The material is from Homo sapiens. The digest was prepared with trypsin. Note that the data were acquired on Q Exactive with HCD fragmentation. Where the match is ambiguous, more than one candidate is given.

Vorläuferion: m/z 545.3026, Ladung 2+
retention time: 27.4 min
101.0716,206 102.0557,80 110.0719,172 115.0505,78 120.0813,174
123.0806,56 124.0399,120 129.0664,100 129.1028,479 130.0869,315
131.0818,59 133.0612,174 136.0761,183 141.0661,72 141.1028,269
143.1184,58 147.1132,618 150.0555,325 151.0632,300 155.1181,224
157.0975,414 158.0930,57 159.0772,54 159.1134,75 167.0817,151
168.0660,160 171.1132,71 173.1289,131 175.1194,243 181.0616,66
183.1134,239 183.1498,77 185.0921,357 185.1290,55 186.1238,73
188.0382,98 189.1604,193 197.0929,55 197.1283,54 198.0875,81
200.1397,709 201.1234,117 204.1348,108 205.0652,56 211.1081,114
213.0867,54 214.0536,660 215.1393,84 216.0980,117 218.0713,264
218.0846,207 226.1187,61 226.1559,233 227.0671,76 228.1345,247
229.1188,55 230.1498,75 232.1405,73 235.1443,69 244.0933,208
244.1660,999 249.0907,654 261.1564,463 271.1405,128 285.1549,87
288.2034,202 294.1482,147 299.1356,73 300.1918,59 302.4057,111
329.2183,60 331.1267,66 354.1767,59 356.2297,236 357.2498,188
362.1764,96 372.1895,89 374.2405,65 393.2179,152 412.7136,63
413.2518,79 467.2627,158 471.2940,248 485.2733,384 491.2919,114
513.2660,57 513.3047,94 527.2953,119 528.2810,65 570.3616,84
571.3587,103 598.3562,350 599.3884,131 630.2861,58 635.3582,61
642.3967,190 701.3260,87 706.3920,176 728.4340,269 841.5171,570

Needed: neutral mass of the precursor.
1088.591 Da, i.e. (m/z − 1.00728) × 2.

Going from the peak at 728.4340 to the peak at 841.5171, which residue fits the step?
The two peaks differ by 113.0831; this matches leucine or isoleucine (L/I), residue mass 113.0841.

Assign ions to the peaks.
147.1132  y1 +K
244.1660  y2 +P
357.2498  y3 +I
599.3884  y4 +K[+114.0429]
728.4340  y5 +E
841.5171  y6 +L
249.0907  b2 +TM[+15.9949]
362.1764  b3 +L
129.1028  y1-H2O
130.0869  y1-NH3
226.1559  y2-H2O
185.0921  b2-CH4SO
513.3047  precursor-CH4SO(2+)
467.2627  internal LEK[+114.0429]-H2O
485.2733  internal LEK[+114.0429]
598.3562  internal LEK[+114.0429]I
102.0557  immonium E

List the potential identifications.
TM[+15.9949]LEK[+114.0429]IPK
Confidence: high

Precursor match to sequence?
The expected m/z is 545.3023, making the error +0.6 ppm.

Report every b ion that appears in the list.
b2 and b3.

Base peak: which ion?
That peak, m/z 244.1660, is y2: the last 2 residues (PK), charge 1+.